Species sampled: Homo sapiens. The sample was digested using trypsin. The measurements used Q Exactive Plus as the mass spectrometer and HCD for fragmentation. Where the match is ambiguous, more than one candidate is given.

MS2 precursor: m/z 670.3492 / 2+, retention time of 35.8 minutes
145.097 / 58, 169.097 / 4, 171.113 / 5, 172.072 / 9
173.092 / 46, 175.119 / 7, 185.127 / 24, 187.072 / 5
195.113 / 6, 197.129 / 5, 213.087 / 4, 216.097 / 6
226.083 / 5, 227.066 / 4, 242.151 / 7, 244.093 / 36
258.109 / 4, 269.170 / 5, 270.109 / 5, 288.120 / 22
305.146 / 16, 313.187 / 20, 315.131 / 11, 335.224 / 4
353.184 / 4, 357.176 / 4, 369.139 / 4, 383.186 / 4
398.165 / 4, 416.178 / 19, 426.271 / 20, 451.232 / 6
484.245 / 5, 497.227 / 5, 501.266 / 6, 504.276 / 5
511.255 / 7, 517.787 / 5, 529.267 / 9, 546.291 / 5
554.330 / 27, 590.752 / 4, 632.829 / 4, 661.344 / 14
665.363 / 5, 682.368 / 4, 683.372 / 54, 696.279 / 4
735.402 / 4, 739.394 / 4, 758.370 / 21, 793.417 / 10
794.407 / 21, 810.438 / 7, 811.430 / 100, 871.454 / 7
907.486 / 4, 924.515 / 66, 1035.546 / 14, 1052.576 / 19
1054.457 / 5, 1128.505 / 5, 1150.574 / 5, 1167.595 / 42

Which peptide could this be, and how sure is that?
TADQLQEQLQR[+10.0083]
Confidence in the match: very strong
Other candidates: none found

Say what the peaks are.
145.097 a2, 173.092 b2, 185.127 y1, 187.072 int(AD), 216.097 int(DQ-CO), 242.151 int(QL), 244.093 int(DQ), 258.109 int(QE), 270.109 b3-H2O, 288.120 b3, 313.187 y2, 315.131 int(ADQ), 357.176 int(DQL), 398.165 b4-H2O, 416.178 b4, 426.271 y3, 501.266 a5, 511.255 b5-H2O, 517.787 y8-H2O²⁺, 529.267 b5, 554.330 y4, 661.344 prec-H2O²⁺, 665.363 y5-H2O, 683.372 y5, 793.417 y6-H2O, 794.407 y6-NH3, 811.430 y6, 907.486 y7-NH3, 924.515 y7, 1035.546 y8-NH3, 1052.576 y8, 1150.574 y9-NH3, 1167.595 y9

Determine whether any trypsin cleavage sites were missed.
Zero missed sites.

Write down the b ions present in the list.
b2, b3, b4 and b5.

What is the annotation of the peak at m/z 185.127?
Identity of m/z 185.127: y1 - the last residue (R), charge 1+.